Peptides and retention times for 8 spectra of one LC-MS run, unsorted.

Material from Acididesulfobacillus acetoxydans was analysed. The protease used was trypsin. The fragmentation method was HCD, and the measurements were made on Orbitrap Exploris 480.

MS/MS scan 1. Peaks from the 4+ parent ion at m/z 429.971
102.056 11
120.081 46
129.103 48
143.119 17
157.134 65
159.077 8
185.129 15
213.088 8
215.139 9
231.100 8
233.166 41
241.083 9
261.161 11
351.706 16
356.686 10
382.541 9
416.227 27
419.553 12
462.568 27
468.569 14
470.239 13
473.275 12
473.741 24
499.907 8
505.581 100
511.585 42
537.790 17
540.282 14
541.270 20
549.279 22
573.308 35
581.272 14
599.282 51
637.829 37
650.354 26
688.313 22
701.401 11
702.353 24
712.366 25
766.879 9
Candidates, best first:
1. ALEEEAKDEGRKEGR | high, 99%
Peak labels: a2 = 157.134, y13³⁺ = 511.585, y11²⁺ = 637.829, y10²⁺ = 573.308, y7²⁺ = 416.227, y8²⁺ = 473.741, y12²⁺ = 702.353, y14³⁺ = 549.279, y9²⁺ = 537.790, y6²⁺ = 351.706, b2 = 185.129, y12³⁺ = 468.569, imm(E) = 102.056, y10³⁺ = 382.541, y13²⁺ = 766.879
Elution time: 6.9 minutes

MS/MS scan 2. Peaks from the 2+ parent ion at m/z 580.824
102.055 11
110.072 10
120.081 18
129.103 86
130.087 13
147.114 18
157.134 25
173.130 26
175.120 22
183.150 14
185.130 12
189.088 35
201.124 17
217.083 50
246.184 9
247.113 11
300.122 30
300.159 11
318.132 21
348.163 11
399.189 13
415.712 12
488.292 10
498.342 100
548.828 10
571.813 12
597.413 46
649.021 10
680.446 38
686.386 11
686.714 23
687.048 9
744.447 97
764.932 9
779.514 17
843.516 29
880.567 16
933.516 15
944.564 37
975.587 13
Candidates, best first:
1. SETVM(ox)VPIIR | high, 99%
Peak labels: y4 = 498.342, y6 = 744.447, b2 = 217.083, y5 = 597.413, y6-CH4SO = 680.446, y8 = 944.564, a2 = 189.088, b3-H2O = 300.122, y7 = 843.516, int. TV-CO = 173.130, y1 = 175.120, b3 = 318.132, y7-CH4SO = 779.514, int. TV = 201.124, y8-CH4SO = 880.567, b4-H2O = 399.189, prec-H2O²⁺ = 571.813, imm(E) = 102.055, int. VM(ox) = 247.113, int. TVM(ox) = 348.163, prec-CH4SO²⁺ = 548.828
Elution time: 23.1 minutes

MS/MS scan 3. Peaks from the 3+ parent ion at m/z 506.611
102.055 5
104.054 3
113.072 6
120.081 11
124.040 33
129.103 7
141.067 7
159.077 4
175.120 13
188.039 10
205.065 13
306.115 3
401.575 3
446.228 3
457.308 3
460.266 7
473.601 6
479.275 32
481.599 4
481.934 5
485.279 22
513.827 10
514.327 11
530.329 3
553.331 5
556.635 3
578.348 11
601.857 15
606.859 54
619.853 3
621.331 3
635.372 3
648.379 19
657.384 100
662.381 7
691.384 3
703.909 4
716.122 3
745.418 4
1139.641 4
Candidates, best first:
1. GM(ox)TGENLLRLLER | high, 99%
Peak labels: y11²⁺ = 657.384, y10²⁺ = 606.859, prec-CH4SO³⁺ = 485.279, y11-H2O²⁺ = 648.379, y1 = 175.120, b2 = 205.065, y8²⁺+i = 514.327, y9²⁺ = 578.348, y8²⁺ = 513.827, b2-CH4SO = 141.067, imm(E) = 102.055, int. TG = 159.077, y4 = 530.329, b3 = 306.115, imm(M) = 104.054
Elution time: 31.7 minutes

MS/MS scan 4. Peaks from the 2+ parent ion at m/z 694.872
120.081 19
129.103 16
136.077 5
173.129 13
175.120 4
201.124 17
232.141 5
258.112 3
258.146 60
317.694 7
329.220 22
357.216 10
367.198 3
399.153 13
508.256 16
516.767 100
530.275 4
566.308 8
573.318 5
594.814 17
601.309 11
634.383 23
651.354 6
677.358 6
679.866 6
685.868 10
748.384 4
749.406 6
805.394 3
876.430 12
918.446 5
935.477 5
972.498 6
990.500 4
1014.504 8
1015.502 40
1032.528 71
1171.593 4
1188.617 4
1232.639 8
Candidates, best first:
1. SLGVPGEDVFRGR | high, 99%
Peak labels: y9²⁺ = 516.767, y9 = 1032.528, b3 = 258.146, y9-NH3 = 1015.502, y5 = 634.383, a4 = 329.220, imm(F) = 120.081, b2 = 201.124, y11²⁺ = 594.814, y9-NH3²⁺ = 508.256, int. PGED = 399.153, a2 = 173.129, b4 = 357.216, prec-H2O²⁺ = 685.868, y10²⁺ = 566.308, y12²⁺ = 651.354, y6 = 749.406, y8 = 935.477, y2 = 232.141, y8-NH3 = 918.446, y1 = 175.120, y11-NH3 = 1171.593, y11 = 1188.617
Elution time: 23.0 minutes

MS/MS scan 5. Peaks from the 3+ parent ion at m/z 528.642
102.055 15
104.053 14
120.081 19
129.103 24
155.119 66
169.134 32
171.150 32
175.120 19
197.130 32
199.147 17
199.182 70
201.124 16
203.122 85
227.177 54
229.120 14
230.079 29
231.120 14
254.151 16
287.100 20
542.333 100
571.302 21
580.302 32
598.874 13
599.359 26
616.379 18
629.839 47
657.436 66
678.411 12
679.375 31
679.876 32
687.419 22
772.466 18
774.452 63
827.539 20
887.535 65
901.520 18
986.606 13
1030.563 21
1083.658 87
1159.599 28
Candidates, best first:
1. LLVVEEEDGLAKLR | high, 99%
Peak labels: a2 = 199.182, y6 = 657.436, b2 = 227.177, y11²⁺ = 629.839, y12²⁺+i = 679.876, y10²⁺ = 580.302, y12²⁺ = 679.375, y10 = 1159.599, y10-H2O²⁺ = 571.302, y9 = 1030.563, y1 = 175.120, y7 = 772.466, y8 = 901.520, imm(E) = 102.055
Likely interfering peptide: VMGTLPVLSAAEIKR (3+), giving b2 = 231.120, y5 = 616.379, y6 = 687.419, y7 = 774.452, y8 = 887.535, y9 = 986.606, y10 = 1083.658
Elution time: 27.1 minutes

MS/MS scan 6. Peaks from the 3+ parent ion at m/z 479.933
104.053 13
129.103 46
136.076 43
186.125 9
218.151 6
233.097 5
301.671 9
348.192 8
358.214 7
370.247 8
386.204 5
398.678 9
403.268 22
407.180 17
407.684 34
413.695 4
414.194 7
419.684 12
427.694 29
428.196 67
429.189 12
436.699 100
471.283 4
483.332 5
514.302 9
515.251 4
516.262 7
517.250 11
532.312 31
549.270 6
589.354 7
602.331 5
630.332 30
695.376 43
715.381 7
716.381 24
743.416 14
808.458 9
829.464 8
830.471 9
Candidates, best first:
1. MEKGALLYEGKAK | high, 99%
Peak labels: b4-H2O = 428.196, y1-H2O = 129.103, y6 = 695.376, imm(Y) = 136.076, y5 = 532.312, b6 = 630.332, y4 = 403.268, b7 = 743.416, imm(M) = 104.053, b5 = 517.250, int. KG = 186.125, y5-H2O = 514.302, y7 = 808.458, y6²⁺ = 348.192, int. KGAL = 370.247, y11²⁺ = 589.354, y2 = 218.151, int. EKGA = 386.204, a2 = 233.097
Elution time: 10.2 minutes

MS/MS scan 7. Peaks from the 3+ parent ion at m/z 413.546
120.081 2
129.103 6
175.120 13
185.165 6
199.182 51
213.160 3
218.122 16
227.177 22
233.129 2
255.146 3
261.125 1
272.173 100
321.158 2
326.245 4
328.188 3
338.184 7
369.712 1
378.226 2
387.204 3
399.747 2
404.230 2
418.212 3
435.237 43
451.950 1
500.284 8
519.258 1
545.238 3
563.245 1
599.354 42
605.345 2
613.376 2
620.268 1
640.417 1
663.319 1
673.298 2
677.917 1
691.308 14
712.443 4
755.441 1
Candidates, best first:
1. DGDKFAGIPYR | high, 99%
Peak labels: y3 = 435.237, y3²⁺ = 218.122, b7 = 691.308, y1 = 175.120, y2 = 338.184, y3-NH3 = 418.212, b5-H2O = 545.238, b7-H2O = 673.298, y5 = 605.345, imm(F) = 120.081, int. KFAG = 404.230, y2-NH3 = 321.158, b5 = 563.245
Likely interfering peptide: LIVIDPR (2+), giving b2 = 227.177, y2 = 272.173, b3 = 326.245, y3 = 387.204, y4 = 500.284, y5 = 599.354, y6 = 712.443
Elution time: 20.3 minutes

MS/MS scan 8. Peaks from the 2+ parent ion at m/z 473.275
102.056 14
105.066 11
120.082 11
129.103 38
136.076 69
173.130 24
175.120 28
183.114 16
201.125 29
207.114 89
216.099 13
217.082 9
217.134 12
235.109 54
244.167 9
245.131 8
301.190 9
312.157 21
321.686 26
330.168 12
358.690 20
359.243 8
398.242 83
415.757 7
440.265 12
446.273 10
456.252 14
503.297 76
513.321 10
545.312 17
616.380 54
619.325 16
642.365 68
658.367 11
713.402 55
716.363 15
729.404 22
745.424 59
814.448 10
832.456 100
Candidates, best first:
1. ISELGSLAR | high, 99%
Peak labels: y8 = 832.456, y5 = 503.297, y7 = 745.424, y6 = 616.380, b2 = 201.125, y1 = 175.120, a2 = 173.130, b3-H2O = 312.157, b2-H2O = 183.114, imm(E) = 102.056, b3 = 330.168, y8-H2O = 814.448, y4 = 446.273, y3 = 359.243
Likely interfering peptide: AYAPFPGPK (2+), giving b2 = 235.109, y2 = 244.167, y3 = 301.190, y4 = 398.242, y5 = 545.312, y6 = 642.365, y7 = 713.402
Elution time: 17.9 minutes